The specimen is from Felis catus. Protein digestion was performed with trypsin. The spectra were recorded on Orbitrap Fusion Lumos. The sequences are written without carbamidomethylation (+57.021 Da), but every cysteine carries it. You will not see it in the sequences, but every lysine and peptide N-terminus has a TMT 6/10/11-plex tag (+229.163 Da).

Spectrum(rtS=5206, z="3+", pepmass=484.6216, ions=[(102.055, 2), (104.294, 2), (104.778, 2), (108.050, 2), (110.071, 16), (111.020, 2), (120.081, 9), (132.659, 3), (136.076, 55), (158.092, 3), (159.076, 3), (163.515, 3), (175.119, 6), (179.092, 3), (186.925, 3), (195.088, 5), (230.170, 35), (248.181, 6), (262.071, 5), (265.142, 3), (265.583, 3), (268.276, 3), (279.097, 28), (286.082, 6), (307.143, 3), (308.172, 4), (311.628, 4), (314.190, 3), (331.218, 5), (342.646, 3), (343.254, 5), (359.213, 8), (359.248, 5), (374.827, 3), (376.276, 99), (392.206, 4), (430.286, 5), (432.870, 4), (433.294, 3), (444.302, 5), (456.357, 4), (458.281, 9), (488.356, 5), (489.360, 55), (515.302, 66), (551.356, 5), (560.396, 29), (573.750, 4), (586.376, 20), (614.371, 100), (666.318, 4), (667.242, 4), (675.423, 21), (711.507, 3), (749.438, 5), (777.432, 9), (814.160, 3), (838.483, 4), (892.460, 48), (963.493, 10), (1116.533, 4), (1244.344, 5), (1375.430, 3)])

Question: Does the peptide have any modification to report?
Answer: The answer is no.

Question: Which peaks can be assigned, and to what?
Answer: {"376.276": "y1 +K", "489.360": "y2 +L", "560.396": "y3 +A", "675.423": "y4 +D", "838.483": "y5 +Y", "359.213": "b1 +E", "458.281": "b2 +V", "515.302": "b3 +G", "614.371": "b4 +V", "777.432": "b5 +Y", "892.460": "b6 +D", "963.493": "b7 +A", "359.248": "y1-NH3", "331.218": "a1", "430.286": "a2", "586.376": "a4", "749.438": "a5", "279.097": "internal YD", "102.055": "imm. E", "136.076": "imm. Y", "230.170": "tag ion"}

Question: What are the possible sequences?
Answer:
- EVGVYDALK - almost certain, 99%

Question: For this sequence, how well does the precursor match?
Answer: The calculated m/z is 484.6219, so the error is -0.5 ppm.

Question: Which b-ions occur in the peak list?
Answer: b1, b2, b3, b4, b5, b6 and b7.

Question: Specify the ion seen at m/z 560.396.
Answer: m/z 560.396 corresponds to y3, i.e. the last 3 residues (ALK), charge 1+.

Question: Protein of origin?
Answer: Malate dehydrogenase, cytoplasmic (MDH1, Q7YRU4), residues 206 to 214.